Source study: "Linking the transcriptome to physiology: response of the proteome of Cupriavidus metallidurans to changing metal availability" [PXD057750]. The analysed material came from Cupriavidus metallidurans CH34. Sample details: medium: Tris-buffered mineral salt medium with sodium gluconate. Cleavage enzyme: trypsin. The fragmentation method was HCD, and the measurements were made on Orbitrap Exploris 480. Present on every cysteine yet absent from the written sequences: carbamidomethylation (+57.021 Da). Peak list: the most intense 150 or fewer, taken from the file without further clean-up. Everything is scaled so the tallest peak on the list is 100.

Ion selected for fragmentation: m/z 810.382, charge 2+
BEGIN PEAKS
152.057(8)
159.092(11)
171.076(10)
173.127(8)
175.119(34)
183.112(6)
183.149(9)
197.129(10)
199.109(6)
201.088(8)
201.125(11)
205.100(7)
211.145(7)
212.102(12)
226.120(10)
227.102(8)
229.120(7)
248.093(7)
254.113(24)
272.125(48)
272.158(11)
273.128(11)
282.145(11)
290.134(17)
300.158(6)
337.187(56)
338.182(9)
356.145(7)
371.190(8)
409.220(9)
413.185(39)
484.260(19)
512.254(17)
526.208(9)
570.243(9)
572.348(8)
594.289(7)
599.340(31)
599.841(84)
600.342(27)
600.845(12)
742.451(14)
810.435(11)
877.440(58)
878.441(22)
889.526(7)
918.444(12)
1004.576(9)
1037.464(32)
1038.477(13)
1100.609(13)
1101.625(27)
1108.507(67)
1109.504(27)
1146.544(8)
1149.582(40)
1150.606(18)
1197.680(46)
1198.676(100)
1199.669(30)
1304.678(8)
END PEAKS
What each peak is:
175.119	y1
282.145	b3
338.182	y2
356.145	int(PEE)
409.220	y3
413.185	b4
484.260	a5
512.254	b5
877.440	y7
878.441	y7 13C
1037.464	y8
1108.507	y9
1109.504	y9 13C
Hits:
1. [Gln->pyro-Glu]-QGLMVACPEEIAYR (prob. 99%)
PTMs: cyclisation to pyroglutamate on the N-terminus
Formula: C70H110N18O22S2
Calculated mass: 1618.7483 Da
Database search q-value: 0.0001
Protein match: Glucose-1-phosphate thymidylyltransferase (rfbA, Q1LJS0)
Protein positions: 245-258
Organism: Cupriavidus metallidurans
Residues the ladder does not order: Q1-L3, P8-I11
Apparently also in the isolation window: STTMPPNFGLGQVLR (2+), giving b3 290.134, y5 572.348, y8 889.526, y11 1197.680